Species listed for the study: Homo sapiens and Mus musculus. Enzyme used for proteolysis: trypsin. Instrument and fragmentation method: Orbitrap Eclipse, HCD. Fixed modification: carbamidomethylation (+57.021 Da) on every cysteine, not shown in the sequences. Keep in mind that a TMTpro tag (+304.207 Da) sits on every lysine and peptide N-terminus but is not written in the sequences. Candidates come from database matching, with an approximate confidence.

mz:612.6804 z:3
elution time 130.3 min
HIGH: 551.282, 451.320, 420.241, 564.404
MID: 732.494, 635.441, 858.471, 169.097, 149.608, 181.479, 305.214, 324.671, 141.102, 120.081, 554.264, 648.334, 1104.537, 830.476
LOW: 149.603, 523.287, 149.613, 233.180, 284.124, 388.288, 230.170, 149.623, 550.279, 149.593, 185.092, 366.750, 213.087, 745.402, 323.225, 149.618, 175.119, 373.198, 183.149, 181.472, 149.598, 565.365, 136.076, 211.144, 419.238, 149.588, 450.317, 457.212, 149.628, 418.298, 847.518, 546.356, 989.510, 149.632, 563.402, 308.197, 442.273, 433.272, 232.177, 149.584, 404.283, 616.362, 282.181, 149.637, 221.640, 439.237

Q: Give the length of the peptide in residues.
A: Residue count: 11.

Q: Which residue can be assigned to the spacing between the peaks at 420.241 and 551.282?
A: They sit 131.041 apart, and that matches methionine (M) (residue mass 131.040).

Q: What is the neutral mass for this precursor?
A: That works out to 1835.019 Da: (m/z − 1.00728) × 3.

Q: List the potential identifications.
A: DMPPLMDPALK
P(correct): 0.99

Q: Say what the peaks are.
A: y1 (451.320), y2 (564.404), y3 (635.441), y4 (732.494), y4++ (366.750), y5 (847.518), b1 (420.241), b2 (551.282), b3 (648.334), b5 (858.471), b6 (989.510), b7 (1104.537), a2 (523.287), a5 (830.476), internal PA-CO (141.102), internal PA (169.097), internal PL-CO (183.149), internal DP-CO (185.092), internal PL (211.144), internal DP (213.087), internal PAL (282.181), internal DPA (284.124), internal PPL (308.197), internal MPPL (439.237), internal PLMD (457.212), internal PPLMD (554.264), tag ion (305.214)